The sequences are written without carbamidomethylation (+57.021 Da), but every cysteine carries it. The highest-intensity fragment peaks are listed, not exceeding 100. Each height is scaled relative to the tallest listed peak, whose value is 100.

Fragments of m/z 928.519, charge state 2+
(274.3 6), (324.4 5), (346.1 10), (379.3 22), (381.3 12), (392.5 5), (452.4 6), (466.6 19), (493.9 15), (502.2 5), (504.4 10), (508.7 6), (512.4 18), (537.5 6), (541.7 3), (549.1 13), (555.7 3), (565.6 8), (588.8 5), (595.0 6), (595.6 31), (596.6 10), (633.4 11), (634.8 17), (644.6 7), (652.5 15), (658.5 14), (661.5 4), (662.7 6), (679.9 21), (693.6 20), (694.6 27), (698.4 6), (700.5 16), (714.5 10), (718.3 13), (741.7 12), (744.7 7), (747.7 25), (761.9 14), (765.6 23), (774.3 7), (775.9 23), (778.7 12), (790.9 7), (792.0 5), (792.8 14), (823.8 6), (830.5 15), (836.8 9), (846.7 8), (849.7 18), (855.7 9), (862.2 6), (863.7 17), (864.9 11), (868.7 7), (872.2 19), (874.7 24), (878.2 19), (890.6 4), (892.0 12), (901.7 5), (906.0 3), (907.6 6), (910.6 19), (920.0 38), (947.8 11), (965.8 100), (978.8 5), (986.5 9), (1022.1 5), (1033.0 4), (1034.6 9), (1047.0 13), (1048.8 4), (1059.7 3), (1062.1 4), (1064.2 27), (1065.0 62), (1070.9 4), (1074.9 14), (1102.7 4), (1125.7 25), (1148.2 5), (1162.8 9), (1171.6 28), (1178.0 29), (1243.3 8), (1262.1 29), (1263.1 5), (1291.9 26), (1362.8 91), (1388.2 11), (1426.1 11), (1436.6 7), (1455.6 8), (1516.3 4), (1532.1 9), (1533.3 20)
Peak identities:
  379.3 y3
  508.7 y4
  595.6 y5
  694.6 y6
  765.6 y7
  836.8 y8
  965.8 y9
  1065.0 y10
  1178.0 y11
  1291.9 y12
  1362.8 y13
  823.8 y16++
  872.2 y17++
  324.4 b3
  381.3 b4
  565.6 b6
  792.8 b8
  1162.8 b12
  1262.1 b13
  747.7 y7-H2O
  662.7 b7-NH3
  775.9 b8-NH3
  1074.9 b11-NH3
  466.6 a5
  920.0 parent-H2O++
  596.6 y5 isotope
  1263.1 b13 isotope
Candidate: LPLGLANLVEAAVSEGFR (confident)
Molecular formula: C84H138N22O25; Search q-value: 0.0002; Order not fixed by the main ion series: G16-R18

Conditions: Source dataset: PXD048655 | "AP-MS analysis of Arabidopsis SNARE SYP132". The sample comes from Arabidopsis thaliana. The sample: material: plasma membrane fraction, GFP-trap co-immunoprecipitate. Protein digestion was performed with trypsin. Tandem mass spectra were obtained on LTQ Orbitrap Elite by means of CID fragmentation. Fragment tolerance: 0.5 m/z.